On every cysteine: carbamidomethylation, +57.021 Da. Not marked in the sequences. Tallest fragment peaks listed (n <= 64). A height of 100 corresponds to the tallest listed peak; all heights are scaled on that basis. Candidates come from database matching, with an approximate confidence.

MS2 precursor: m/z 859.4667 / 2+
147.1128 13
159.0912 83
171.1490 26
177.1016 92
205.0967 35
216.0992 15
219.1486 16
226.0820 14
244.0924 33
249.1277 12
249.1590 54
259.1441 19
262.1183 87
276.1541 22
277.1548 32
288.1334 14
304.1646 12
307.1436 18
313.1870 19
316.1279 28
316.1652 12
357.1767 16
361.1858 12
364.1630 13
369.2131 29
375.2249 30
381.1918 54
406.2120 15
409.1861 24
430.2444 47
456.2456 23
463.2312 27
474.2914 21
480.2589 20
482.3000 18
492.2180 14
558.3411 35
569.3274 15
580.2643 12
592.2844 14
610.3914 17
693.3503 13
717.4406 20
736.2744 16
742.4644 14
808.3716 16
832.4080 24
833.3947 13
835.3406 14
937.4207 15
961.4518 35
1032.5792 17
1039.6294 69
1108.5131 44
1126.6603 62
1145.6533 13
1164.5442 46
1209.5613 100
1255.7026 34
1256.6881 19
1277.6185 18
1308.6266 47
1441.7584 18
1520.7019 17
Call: YLWESPSLAIKPWK (confidence 99%)
Modifications: none | Chemical formula: C85H124N18O20 | Calculated mass: 1716.9239 Da | Precursor mass error: -3.0 ppm | Intensity explained: 31% | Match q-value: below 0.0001 | Source protein: Elongator complex protein 1 (ELP1, O95163) | Organism: Homo sapiens
Ion assignments:
y1	147.1128
W immonium	159.0912
a2	249.1590
b2-H2O	259.1441
b2	277.1548
y2-NH3	316.1652
int(PSLA)	369.2131
y3	430.2444
b3	463.2312
int(PSLAI)	482.3000
y4	558.3411
int(PSLAIK)	610.3914
y6	742.4644
y9	1039.6294
y10	1126.6603
y11	1255.7026
Likely also present: GFGFVTFENEDVVEK [z=2] - b2 205.0967, b3 262.1183, y2 276.1541, y3 375.2249, b4 409.1861, y4 474.2914, y7 832.4080, y8 961.4518, y9 1108.5131, y10 1209.5613, y11 1308.6266

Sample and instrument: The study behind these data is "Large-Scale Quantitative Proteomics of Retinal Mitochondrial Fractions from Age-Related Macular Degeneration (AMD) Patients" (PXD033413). Derived from Homo sapiens. Recorded for this sample: material: retinal pigment epithelium, organelle-enriched fraction; clinical group: early AMD (Minnesota Grading System stage 2). Enzyme used for proteolysis: trypsin. Instrument used: Orbitrap Fusion Lumos.